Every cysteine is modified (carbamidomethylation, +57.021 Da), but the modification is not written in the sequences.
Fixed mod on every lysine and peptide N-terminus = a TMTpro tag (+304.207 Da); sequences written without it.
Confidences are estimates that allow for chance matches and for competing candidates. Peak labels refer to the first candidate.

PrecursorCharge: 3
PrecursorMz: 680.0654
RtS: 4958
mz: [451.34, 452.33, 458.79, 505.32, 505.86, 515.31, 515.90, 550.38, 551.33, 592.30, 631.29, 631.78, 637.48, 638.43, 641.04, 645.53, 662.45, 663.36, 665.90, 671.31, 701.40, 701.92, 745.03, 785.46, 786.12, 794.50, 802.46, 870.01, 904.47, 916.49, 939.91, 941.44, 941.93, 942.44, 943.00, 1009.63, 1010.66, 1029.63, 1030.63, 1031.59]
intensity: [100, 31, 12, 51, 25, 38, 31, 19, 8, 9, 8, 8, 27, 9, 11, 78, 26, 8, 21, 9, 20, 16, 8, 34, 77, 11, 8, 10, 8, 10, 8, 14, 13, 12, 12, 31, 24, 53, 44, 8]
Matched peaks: y1 451.34; y2 550.38; y3 637.48; y7 1009.63; y7++ 505.32; b3 592.30; b5 802.46; b6 916.49; b7 1029.63; b7++ 515.31; b11++ 701.40; b12++ 745.03; b13++ 794.50; b4-H2O 671.31; b13-H2O++ 785.46; y1 iso1 452.33; y2 iso1 551.33; y3 iso1 638.43; y7 iso1 1010.66; b7 iso1 1030.63
Interpretation: TGEPINIPAGFSVK (secure, 99%)
Modifications: only the fixed ones | Elemental formula: C81[13C]14H154N18[15N]4O26 | Matched intensity: 57% | Cleavages seen: 7 of 13 | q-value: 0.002 | Protein: DNA-binding protein HU 1 (KY5_3107c, A0A291Q9G9) | Location: 66-79 | Taxon: Streptomyces formicae | Observed mass: 2037.174 Da | Termini: one end was not made by the enzyme | Residues whose order the peaks leave open: T1-E3, P4-I5, P8-F11

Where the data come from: Origin (species): Streptomyces formicae. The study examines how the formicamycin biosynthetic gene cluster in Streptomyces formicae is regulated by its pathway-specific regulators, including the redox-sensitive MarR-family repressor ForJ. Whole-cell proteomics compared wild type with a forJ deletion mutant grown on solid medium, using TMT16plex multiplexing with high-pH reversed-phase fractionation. Conditions of this sample: material: whole-cell biomass; medium: SFM agar; time: 5 days growth. Digestion enzyme: trypsin. Fragment spectra were generated by CID and measured on Orbitrap Eclipse. Fragment m/z values are accurate only to about 0.5.